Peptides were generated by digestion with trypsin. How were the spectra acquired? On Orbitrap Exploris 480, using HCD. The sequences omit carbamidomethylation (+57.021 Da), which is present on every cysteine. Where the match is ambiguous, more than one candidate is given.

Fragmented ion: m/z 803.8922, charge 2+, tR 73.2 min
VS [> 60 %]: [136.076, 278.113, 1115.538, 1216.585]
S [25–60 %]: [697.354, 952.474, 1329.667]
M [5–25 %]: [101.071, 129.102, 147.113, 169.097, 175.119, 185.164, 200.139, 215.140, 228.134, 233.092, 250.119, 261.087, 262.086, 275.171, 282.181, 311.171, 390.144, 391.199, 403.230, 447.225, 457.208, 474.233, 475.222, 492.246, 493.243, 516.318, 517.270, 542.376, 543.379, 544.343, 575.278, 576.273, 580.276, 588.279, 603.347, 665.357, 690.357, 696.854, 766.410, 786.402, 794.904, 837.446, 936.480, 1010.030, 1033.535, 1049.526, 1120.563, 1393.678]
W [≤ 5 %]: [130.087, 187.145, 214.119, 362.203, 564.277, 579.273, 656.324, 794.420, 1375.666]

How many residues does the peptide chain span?
The peptide has 15 residues.

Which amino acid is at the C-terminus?
Lysine (K).

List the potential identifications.
YNLTYDAYSLGAGAK
Confidence: confident, 99%

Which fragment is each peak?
{"y1-H2O": 129.10, "y1-NH3": 130.09, "imm Y": 136.08, "y1": 147.11, "internal-LT-CO": 187.15, "y2-H2O": 200.14, "internal-LT": 215.14, "internal-NL": 228.13, "a2": 250.12, "b2-NH3": 261.09, "y3": 275.17, "b2": 278.11, "b3": 391.20, "y5": 403.23, "b4-H2O": 474.23, "b4-NH3": 475.22, "b4": 492.25, "y6": 516.32, "y7": 603.35, "y8": 766.41, "y9": 837.45, "y10": 952.47, "y11": 1115.54, "y12": 1216.59, "y13": 1329.67}